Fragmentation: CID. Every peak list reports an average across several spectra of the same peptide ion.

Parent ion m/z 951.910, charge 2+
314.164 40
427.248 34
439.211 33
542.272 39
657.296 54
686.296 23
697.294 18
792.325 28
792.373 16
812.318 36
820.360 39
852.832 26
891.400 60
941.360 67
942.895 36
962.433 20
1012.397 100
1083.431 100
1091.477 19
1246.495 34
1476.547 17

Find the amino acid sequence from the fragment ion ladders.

The neutral mass is 1901.805 Da for the 2+ precursor at m/z 951.910.

y-ion ladder, read starting at the C-terminus, from H2O plus a proton (19.018):
y ion 439.211: +420.193 = a stretch of undetermined residues
y ion 697.294: +258.083 = possibly E + E
y ion 812.318: +115.024 = D
y ion 941.360: +129.042 = E
y ion 1012.397: +71.037 = A
y ion 1083.431: +71.034 = A
y ion 1246.495: +163.064 = Y
y ion 1476.547: +230.052 = possibly D + D
Last y ion to MH+: 426.27 = a stretch of undetermined residues

Beginning at a proton (1.007), read the b ions from the N-terminus:
b ion 314.164: +313.157 = a stretch of undetermined residues
b ion 427.248: +113.084 = L/I
b ion 542.272: +115.024 = D
b ion 657.296: +115.024 = D
b ion 820.360: +163.064 = Y
b ion 891.400: +71.040 = A
b ion 962.433: +71.033 = A
b ion 1091.477: +129.044 = E

Reading, N- to C-terminus: <gap 313.157>LDDYAAED<gap 258.083><gap 420.193> (unresolved stretches are given as masses). Mass does not tell L from I, so L stands for either.

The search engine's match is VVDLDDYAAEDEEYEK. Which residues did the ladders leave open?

313.157 = VVD (calculated 313.164)
258.083 = EE (calculated 258.085)
420.193 = YEK (calculated 420.201)
Peptide mass: 1901.805 Da (calculated).

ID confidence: 0.99
Fragment matches: 439.211: y3; 697.294: y5; 812.318: y6; 941.360: y7; 1012.397: y8; 1083.431: y9; 1246.495: y10; 1476.547: y12; 852.832: y14++; 314.164: b3; 427.248: b4; 542.272: b5; 657.296: b6; 820.360: b7; 891.400: b8; 962.433: b9; 1091.477: b10; 792.373: a7; 942.895: precursor-H2O++